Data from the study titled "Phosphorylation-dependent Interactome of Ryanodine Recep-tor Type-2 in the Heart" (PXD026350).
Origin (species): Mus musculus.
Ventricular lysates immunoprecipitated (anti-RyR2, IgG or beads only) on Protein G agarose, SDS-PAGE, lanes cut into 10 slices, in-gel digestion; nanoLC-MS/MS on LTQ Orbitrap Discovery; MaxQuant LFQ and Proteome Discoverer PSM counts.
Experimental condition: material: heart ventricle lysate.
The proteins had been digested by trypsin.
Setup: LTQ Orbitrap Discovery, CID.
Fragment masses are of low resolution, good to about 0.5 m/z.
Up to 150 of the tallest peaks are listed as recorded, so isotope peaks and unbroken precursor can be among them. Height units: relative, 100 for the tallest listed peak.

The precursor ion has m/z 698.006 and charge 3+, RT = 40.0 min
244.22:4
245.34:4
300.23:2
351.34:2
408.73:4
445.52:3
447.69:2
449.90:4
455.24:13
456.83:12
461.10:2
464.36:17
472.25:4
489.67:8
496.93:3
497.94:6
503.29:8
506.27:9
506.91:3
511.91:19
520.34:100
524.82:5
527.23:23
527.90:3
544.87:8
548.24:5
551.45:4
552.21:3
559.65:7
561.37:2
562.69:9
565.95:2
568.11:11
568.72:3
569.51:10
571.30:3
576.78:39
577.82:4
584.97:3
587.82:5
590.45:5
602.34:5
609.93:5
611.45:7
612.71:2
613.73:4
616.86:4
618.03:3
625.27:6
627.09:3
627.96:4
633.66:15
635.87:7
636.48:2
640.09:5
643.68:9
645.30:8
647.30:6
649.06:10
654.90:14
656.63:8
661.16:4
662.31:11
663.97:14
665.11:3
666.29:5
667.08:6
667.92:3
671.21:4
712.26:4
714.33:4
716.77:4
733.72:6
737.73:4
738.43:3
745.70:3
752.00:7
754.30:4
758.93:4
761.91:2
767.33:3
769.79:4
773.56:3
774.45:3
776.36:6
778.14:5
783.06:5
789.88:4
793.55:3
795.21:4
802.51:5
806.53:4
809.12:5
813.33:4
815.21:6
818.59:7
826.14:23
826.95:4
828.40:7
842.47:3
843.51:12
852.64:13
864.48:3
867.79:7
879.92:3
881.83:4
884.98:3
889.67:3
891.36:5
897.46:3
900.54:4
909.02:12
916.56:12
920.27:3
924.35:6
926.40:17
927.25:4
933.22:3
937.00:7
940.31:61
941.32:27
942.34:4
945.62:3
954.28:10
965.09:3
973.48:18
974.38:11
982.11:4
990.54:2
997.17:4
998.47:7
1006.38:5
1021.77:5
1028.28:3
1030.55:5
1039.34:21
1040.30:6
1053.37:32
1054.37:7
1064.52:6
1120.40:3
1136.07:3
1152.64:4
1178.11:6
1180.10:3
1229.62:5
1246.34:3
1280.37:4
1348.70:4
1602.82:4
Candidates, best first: {"GAM(ox)ITH(cam)QNIINDC(cam)SGFIK": "more likely than not"}
Observed mass: 2090.996 Da
Peak identities: {"464.36": "y4", "520.34": "b9^2+", "527.23": "y9^2+", "576.78": "b10^2+", "633.66": "b11^2+", "826.14": "y7", "826.95": "y7 isotope", "843.51": "b15^2+ or y14-18^2+", "852.64": "y14^2+", "909.02": "y15^2+", "916.56": "b16^2+", "926.40": "b8", "927.25": "b8 isotope", "940.31": "y8", "941.32": "y8 isotope", "973.48": "b17^2+ or y16-18^2+", "1039.34": "b9", "1040.30": "b9 isotope", "1053.37": "y9", "1054.37": "y9 isotope"}